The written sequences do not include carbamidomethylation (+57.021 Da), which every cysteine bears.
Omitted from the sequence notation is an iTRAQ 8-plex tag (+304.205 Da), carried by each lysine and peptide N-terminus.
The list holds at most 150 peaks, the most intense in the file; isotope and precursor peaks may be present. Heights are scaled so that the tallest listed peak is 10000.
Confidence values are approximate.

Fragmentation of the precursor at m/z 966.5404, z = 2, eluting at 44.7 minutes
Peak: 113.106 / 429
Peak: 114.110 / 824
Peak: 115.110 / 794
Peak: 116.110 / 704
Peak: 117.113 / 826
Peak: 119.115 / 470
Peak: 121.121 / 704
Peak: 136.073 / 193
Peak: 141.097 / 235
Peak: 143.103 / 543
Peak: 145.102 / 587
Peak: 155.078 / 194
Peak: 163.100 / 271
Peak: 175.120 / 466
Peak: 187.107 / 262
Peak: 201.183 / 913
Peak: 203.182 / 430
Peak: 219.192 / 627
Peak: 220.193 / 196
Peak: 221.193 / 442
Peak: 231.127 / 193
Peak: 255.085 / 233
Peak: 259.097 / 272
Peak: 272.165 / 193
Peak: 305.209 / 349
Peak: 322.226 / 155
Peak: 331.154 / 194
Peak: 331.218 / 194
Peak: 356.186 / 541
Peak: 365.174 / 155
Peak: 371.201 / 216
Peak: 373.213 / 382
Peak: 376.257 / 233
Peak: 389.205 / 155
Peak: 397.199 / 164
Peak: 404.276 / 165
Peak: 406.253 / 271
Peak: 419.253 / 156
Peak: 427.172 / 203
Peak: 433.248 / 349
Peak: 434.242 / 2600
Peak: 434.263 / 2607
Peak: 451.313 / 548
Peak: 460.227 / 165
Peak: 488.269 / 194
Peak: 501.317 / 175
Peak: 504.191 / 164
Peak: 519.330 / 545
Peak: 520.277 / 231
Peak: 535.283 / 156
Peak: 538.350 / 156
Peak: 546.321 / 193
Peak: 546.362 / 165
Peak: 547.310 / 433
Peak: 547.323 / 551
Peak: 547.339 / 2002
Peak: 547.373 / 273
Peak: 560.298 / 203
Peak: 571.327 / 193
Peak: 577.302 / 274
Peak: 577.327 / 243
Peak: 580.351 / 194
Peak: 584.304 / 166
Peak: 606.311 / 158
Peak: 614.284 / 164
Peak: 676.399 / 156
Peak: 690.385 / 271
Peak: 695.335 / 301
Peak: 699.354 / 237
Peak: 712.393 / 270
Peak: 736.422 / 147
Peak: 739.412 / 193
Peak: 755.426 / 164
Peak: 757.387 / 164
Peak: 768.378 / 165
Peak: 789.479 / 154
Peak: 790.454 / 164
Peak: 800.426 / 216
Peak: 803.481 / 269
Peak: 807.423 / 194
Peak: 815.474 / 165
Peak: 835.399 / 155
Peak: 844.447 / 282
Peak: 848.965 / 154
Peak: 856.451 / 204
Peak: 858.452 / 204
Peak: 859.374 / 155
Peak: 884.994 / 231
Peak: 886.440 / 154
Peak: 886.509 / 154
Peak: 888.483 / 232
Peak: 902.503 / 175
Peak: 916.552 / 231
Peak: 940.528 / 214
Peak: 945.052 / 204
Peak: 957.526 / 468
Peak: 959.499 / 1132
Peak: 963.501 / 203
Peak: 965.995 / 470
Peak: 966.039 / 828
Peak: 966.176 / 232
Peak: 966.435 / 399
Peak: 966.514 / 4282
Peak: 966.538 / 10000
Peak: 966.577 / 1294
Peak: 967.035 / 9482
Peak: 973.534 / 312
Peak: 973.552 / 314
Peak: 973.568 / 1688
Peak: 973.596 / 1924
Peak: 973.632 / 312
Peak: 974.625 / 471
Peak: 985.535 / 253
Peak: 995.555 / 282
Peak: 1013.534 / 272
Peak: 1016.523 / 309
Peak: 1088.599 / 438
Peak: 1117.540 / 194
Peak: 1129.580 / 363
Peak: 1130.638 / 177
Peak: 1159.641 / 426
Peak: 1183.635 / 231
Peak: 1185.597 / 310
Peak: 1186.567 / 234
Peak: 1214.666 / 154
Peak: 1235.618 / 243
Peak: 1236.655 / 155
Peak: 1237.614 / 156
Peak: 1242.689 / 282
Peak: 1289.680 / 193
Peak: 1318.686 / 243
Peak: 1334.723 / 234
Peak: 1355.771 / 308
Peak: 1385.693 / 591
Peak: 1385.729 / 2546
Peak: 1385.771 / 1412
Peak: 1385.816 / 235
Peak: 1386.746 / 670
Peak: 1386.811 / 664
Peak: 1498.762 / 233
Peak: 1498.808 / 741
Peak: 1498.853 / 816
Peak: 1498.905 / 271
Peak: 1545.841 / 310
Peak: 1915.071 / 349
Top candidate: ELPEADGLLLGFPTR
Estimated confidence: high
Chemical formula: C81[13C]7H142N21[15N]O26
Share of listed intensity explained: 50%
Backbone bonds with an ion: 12 of 14
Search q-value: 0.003
Protein match: NAD(P)H dehydrogenase (quinone) (Ahy_A02g005799, A0A445DRP4)
Organism: Arachis hypogaea
Observed mass: 1931.066 Da
Fragment assignments: 113.106 [tag reporter], 114.110 [tag reporter], 115.110 [tag reporter], 116.110 [tag reporter], 117.113 [tag reporter], 119.115 [tag reporter], 121.121 [tag reporter], 175.120 [y(1)], 356.186 [y(3)-NH3], 373.213 [y(3)], 406.253 [a(1)], 434.263 [b(1)], 520.277 [y(4)], 547.339 [b(2)], 571.327 [y(11)-H2O²⁺], 577.302 [y(5)], 690.385 [y(6)], 755.426 [b(4)-H2O], 803.481 [y(7)], 916.552 [y(8)], 957.526 [p-H2O²⁺], 959.499 [b(6)], 966.538 [p²⁺], 967.035 [p²⁺ M+1], 973.596 [y(9)], 1016.523 [b(7)], 1088.599 [y(10)], 1159.641 [y(11)], 1242.689 [b(9)], 1355.771 [b(10)], 1385.729 [y(13)], 1498.808 [y(14)]

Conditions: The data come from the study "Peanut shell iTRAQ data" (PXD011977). Species of origin: Arachis hypogaea. Conditions of this sample: run type: fraction series; material: shell; extract: high-pH reversed-phase peptide fraction; itraq channels: mixed treatment conditions. Cleaved with trypsin. The peptides were measured on TripleTOF 5600.